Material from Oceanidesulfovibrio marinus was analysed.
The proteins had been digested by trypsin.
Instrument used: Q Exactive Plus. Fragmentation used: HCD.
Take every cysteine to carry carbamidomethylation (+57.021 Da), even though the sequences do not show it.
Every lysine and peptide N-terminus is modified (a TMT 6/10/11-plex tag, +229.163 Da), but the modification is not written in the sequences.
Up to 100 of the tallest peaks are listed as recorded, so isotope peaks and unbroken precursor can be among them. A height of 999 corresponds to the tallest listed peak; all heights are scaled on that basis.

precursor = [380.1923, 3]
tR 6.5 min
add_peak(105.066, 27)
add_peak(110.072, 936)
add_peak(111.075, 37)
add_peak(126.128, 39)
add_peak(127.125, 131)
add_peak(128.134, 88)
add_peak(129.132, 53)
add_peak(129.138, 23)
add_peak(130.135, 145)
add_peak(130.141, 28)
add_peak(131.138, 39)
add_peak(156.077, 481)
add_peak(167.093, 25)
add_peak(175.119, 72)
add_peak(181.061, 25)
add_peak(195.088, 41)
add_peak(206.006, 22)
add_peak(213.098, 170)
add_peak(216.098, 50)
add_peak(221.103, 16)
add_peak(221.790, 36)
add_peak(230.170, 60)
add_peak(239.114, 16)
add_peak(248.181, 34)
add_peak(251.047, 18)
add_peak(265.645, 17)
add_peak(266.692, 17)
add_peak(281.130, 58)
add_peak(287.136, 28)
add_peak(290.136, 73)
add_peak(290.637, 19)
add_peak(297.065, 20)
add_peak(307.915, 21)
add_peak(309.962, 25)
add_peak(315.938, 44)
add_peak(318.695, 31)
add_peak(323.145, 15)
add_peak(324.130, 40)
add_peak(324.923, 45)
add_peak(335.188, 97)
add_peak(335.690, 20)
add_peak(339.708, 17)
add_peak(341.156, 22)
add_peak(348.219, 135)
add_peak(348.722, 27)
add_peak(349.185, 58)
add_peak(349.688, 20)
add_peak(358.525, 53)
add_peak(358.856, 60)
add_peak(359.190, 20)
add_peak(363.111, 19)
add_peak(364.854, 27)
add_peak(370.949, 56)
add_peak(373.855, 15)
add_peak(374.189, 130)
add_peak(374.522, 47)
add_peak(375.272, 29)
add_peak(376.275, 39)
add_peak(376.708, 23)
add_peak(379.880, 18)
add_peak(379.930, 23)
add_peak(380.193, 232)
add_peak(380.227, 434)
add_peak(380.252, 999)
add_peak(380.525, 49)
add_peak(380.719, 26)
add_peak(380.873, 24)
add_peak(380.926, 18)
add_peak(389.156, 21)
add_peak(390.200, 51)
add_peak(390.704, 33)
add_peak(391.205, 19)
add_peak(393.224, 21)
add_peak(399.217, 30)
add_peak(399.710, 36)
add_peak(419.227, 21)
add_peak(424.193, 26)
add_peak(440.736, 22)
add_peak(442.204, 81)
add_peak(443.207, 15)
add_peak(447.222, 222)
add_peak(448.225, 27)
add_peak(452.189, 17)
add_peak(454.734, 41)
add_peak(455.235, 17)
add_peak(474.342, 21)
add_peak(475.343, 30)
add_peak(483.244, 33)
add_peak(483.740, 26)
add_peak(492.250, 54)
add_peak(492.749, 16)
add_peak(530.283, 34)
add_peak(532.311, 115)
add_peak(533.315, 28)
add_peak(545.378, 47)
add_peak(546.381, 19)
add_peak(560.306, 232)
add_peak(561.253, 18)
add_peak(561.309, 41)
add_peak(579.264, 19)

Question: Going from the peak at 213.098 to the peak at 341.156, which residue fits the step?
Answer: A residue mass of 128.059, that of glutamine (Q), matches the observed gap of 128.058.

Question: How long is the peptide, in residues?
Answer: Residues: 8.

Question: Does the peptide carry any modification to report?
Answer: No modification to report.

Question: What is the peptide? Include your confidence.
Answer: CGLHTQGH - 99%

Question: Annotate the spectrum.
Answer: y1 (156.077) | y2 (213.098) | y3 (341.156) | y4 (442.204) | y5 (579.264) | y5^2 (290.136) | b1 (390.200) | b2 (447.222) | b3 (560.306) | b4^2 (349.185) | b5^2 (399.710) | b7^2 (492.250) | y2-18 (195.088) | y3-18 (323.145) | y3-17 (324.130) | y4-18 (424.193) | y5-18 (561.253) | y5-18^2 (281.130) | b6-18^2 (454.734) | b7-18^2 (483.244) | a2 (419.227) | a3 (532.311) | parent-18^3 (374.189) | parent^3 (380.193) | internal-HT-18 (221.103) | internal-HT (239.114) | internal-TQG (287.136) | imm(H) (110.072) | whole tag (230.170) | reporter ion (126.128) | reporter ion (127.125) | reporter ion (128.134) | reporter ion (129.132) | reporter ion (129.138) | reporter ion (130.135) | reporter ion (130.141) | reporter ion (131.138) | imm(H)+i (111.075) | y5^2+i (290.637) | b4^2+i (349.688) | parent-18^3+i (374.522) | parent^3+i (380.525) | b1+i (391.205) | y4+i (443.207) | b2+i (448.225) | b6-18^2+i (455.235) | b7^2+i (492.749) | a3+i (533.315) | b3+i (561.309)

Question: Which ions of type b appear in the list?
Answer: b1, b2, b3, b4, b5 and b7.

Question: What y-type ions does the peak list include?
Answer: y1, y2, y3, y4 and y5.

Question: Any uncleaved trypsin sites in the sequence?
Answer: No site was missed.

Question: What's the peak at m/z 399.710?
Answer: Peak m/z 399.710 -> b5^2: the first 5 residues (CGLHT), charge 2+.